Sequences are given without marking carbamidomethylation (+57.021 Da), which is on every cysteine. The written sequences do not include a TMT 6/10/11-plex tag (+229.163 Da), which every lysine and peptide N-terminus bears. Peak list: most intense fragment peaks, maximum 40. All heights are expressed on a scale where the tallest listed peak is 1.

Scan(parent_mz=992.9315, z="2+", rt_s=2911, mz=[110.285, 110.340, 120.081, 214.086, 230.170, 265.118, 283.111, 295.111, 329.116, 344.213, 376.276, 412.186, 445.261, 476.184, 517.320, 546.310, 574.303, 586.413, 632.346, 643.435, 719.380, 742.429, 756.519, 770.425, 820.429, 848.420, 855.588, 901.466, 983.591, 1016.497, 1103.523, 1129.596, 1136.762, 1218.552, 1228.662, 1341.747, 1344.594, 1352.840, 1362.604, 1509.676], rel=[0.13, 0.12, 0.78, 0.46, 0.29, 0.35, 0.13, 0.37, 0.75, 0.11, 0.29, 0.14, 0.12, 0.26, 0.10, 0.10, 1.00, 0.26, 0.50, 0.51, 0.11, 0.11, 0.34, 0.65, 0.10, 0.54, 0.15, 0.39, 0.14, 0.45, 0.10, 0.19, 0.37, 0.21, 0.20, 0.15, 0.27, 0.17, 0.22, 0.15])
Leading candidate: NTEPVMDSDGSFFM(+15.99)Y
Estimated probability: 0.99
Modified residues: oxidation on M14
Formula: C84[13C]4H126N17[15N]O30S2
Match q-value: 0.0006
Precursor neutral mass: 1983.848 Da
Cleavage: one end was not made by the enzyme
Order taken from the database: P4-V5, G10-S11, M14-Y15
Interpreted peaks: Imm-F (120.08), cleaved tag (230.17), y2-CH4SO (265.12), int. FM(+15.99) (295.11), y2 (329.12), b1 (344.21), y3-CH4SO (412.19), b2 (445.26), y3 (476.18), a3 (546.31), b3 (574.30), a5 (742.43), b5 (770.43), b6 (901.47), b7 (1016.50), b8 (1103.52), b9 (1218.55), b11-H2O (1344.59), b11 (1362.60), b12 (1509.68)

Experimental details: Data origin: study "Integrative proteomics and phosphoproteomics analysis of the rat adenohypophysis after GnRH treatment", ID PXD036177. The sample comes from Rattus norvegicus. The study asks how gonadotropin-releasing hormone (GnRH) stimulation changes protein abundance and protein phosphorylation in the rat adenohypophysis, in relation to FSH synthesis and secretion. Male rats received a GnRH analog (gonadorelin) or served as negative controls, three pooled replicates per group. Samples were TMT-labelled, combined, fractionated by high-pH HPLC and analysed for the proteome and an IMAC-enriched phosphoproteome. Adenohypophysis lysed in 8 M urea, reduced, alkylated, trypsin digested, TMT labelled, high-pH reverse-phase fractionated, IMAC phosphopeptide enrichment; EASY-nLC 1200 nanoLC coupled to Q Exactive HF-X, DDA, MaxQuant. Sample conditions: material: adenohypophysis; multiplexed conditions: negative control and GnRH (gonadorelin) treated. Peptides were generated by digestion with trypsin. Which fragmentation method? HCD.